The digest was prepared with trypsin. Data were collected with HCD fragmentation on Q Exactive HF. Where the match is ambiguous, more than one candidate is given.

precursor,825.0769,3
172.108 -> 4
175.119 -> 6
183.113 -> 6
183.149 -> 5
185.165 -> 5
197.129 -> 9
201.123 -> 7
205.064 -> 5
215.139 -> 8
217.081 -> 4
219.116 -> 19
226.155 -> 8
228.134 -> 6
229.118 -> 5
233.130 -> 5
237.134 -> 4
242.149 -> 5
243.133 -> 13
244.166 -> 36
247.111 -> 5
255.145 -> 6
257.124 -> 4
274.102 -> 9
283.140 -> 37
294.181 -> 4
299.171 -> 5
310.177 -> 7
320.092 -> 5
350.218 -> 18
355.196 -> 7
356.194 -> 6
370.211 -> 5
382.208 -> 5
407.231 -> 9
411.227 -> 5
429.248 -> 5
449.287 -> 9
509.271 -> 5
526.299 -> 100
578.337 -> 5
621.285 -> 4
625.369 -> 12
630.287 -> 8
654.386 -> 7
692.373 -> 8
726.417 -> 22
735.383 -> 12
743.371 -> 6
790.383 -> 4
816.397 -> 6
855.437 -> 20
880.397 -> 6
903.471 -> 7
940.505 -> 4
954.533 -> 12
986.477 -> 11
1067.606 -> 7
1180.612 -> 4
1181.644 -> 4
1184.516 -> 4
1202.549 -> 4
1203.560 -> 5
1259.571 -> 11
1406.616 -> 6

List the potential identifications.
LVHVENYMTDGM(+15.99)LEVTVPGQPK
Assignment confidence: confident, 99%

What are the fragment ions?
526.299 is y5 | 283.140 is internal PGQ | 244.166 is y2 | 726.417 is y7 | 855.437 is b7 | 350.218 is b3 | 243.133 is internal LE | 625.369 is y6 | 954.533 is y9 | 1259.571 is b11 | 986.477 is b8 | 197.129 is internal VP | 274.102 is internal TDG | 449.287 is b4 | 215.139 is internal LE-CO | 630.287 is b11(2+) | 226.155 is y2-H2O | 692.373 is b6 | 355.196 is y3-NH3 | 201.123 is internal VT | 1067.606 is y10 | 183.113 is internal VT-H2O | 1406.616 is b12 | 185.165 is a2 | 578.337 is b5 | 205.064 is internal GM(+15.99) | 429.248 is y4 | 1203.560 is b10 M+1 | 382.208 is internal VPGQ | 320.092 is internal DGM(+15.99) | 229.118 is internal VE | 509.271 is y5-NH3 | 217.081 is internal TD | 237.134 is internal VH | 1202.549 is b10 | 621.285 is b11-H2O(2+)

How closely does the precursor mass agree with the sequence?
theoretical_mz=825.0749; error=+2.4 ppm.